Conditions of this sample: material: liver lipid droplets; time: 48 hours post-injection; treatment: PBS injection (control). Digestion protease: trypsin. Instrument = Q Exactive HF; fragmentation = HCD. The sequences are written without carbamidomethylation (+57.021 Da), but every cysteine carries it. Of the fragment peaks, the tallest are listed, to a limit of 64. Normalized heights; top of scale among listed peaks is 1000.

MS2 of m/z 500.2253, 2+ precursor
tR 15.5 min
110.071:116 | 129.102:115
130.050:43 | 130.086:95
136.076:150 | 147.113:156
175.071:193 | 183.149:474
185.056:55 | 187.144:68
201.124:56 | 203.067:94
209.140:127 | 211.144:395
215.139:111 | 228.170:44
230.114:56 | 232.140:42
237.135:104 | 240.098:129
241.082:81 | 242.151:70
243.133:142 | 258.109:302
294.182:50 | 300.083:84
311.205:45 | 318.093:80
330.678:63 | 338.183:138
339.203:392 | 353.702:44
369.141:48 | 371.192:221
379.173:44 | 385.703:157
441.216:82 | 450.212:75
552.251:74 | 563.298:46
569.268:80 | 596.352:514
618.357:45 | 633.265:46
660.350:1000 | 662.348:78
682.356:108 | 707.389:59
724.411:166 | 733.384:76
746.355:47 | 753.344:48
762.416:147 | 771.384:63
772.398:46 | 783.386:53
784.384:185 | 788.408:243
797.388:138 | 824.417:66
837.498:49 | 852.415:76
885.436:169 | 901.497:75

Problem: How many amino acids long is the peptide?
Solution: Number of residues: 8.

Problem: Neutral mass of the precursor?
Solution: 998.436 Da [(m/z − 1.00728) × 2].

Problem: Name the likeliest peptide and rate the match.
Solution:
  DSDLQM[Oxidation]FK, probability 99%

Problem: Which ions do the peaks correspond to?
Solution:
- a2+, 175.071
- y1+, 147.113
- y6+, 797.388
- y1-H2O+, 129.102
- y5+, 682.356
- y1-NH3+, 130.086
- b2+, 203.067
- b3-H2O+, 300.083
- y3+, 441.216
- b3+, 318.093
- y4+, 569.268
- y6-CH4SO+, 733.384
- y4-NH3+, 552.251
- b2-H2O+, 185.056
- y2+, 294.182
- y5-CH4SO+, 618.357

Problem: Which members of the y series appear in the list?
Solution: y1, y2, y3, y4, y5 and y6.

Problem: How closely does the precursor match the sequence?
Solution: Calc. m/z 500.2262, error -1.8 ppm.